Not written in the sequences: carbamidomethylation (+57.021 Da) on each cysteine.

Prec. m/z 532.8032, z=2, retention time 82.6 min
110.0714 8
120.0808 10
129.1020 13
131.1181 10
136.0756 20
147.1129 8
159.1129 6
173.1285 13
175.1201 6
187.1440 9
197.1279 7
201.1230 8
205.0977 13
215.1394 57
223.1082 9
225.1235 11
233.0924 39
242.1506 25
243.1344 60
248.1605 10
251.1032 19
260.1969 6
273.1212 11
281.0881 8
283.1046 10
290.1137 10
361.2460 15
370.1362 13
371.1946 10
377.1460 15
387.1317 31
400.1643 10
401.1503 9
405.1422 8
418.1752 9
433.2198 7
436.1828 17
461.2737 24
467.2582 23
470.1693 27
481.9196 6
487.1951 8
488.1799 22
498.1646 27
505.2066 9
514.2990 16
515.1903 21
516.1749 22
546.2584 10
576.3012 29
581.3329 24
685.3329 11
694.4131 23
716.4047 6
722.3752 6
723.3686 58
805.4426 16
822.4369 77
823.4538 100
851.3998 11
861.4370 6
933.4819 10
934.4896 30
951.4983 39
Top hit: IQELGYTLK, 99%
Modifications: none
Molecular formula: C49H81N11O15
Monoisotopic mass: 1063.5914 Da
Precursor mass error: +0.5 ppm
Share of listed intensity explained: 30%
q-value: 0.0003
Protein match: Phosphoethanolamine N-methyltransferase 1 (pmt-1, Q23552)
Assigned peaks: 823.45: y7 | 951.50: y8 | 934.49: y8-NH3 | 242.15: b2 | 581.33: y5 | 467.26: b4-NH3 | 694.41: y6 | 136.08: immonium Y | 805.44: y7-H2O | 361.25: y3 | 129.10: y1-H2O | 225.12: b2-NH3 | 371.19: b3 | 147.11: y1 | 260.20: y2

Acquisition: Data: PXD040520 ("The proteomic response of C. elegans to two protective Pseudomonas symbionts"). Origin (species): Caenorhabditis elegans. About 1,500 worms per replicate were lysed with SDS/guanidinium buffer, sonicated with glass beads, reduced, alkylated and digested by SP3. Label-free DDA HCD nanoLC-MS/MS used a 2 h gradient on a 50 cm C18 column with an Orbitrap Fusion Lumos. Sample conditions: material: whole body; genotype: wild type; treatment: Escherichia coli OP50 (control); time: 12 h post L4 (young adult); medium: peptone-free medium plates. Proteolytic enzyme: trypsin. Acquisition details: instrument Orbitrap Fusion Lumos, fragmentation HCD.